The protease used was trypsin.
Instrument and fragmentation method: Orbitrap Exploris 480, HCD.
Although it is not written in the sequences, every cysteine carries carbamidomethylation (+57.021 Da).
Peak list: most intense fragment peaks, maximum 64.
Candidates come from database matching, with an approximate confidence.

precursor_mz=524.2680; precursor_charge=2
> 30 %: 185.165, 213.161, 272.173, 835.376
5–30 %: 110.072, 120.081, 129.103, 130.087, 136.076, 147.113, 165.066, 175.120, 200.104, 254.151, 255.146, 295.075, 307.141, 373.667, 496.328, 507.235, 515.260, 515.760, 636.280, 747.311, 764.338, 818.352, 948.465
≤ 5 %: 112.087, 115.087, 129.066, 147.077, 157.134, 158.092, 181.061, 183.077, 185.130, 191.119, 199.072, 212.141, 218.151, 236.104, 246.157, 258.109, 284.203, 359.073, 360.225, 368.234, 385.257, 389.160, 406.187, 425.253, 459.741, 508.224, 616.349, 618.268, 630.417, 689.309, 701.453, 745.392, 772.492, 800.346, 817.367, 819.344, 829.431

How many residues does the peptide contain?
A total of 9 residues.

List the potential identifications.
VIAQETCAR, secure

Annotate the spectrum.
y7 at 835.376 | a2 at 185.165 | b2 at 213.161 | y5 at 636.280 | y1 at 175.120 | y6 at 764.338 | y4 at 507.235 | AQ internal at 200.104 | y6-NH3 at 747.311 | y8 at 948.465 | precursor-NH3^2+ at 515.760 | y6-H2O^2+ at 373.667 | y7-NH3 at 818.352 | precursor-H2O^2+ at 515.260 | y2 at 246.157 | y3 at 406.187 | imm R-NH3 at 112.087 | y5-H2O at 618.268 | y1-NH3 at 158.092 | IA internal at 185.130 | y3-NH3 at 389.160 | QE internal at 258.109 | IA-CO internal at 157.134 | y7-H2O at 817.367

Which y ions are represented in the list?
y1, y2, y3, y4, y5, y6, y7 and y8.

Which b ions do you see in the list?
b2.

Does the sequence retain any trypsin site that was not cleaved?
None.